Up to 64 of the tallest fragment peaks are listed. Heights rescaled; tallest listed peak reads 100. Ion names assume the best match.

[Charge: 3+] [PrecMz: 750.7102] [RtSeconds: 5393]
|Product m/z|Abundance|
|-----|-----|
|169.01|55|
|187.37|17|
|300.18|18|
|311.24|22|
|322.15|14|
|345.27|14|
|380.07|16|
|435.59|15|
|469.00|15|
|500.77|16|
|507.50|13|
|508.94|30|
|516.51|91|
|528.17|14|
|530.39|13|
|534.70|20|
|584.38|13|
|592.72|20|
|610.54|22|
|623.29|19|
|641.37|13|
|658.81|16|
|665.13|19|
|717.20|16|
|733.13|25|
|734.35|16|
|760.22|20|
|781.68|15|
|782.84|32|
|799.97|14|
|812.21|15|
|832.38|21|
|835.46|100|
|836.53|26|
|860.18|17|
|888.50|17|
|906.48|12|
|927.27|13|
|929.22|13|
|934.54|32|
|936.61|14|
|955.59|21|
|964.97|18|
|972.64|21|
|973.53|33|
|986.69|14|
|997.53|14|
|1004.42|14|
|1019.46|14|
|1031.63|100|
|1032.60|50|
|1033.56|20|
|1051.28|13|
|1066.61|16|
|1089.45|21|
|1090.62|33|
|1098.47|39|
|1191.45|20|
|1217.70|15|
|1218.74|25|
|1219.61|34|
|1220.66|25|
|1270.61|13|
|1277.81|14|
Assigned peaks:
ion	m/z
b2-NH3	169.01
y5^2	311.24
y3	345.27
b4	380.07
y9^2	516.51
b12^2	610.54
b13^2	658.81
y7	835.46
y7 13C	836.53
y8	934.54
y18^2	1004.42
y9	1031.63
y9 13C	1032.60
y11	1217.70
b12	1219.61
b12 13C	1220.66
First choice: ANGHPQQNGEGEPVTLFEVVK
Confidence in the match: 99%
Chemical formula: C98H152N28O33 | Calculated monoisotopic mass: 2249.1077 Da | Share of listed intensity explained: 42% | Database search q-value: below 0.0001 | Protein match: Cohesin subunit SA-1 (STAG1, Q8WVM7) | Protein's organism: Homo sapiens | Order taken from the database: A1-G3, P5-E10, G11-E12, T15-L16, F17-E18, V19-K21

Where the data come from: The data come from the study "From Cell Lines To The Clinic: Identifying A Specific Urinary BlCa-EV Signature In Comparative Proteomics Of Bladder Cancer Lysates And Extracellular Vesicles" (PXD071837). Source organism: Homo sapiens. Digestion of the proteins employed trypsin. Peptides were fragmented with HCD and the spectra were recorded on Orbitrap Eclipse. Fragment masses are of low resolution, good to about 0.5 m/z.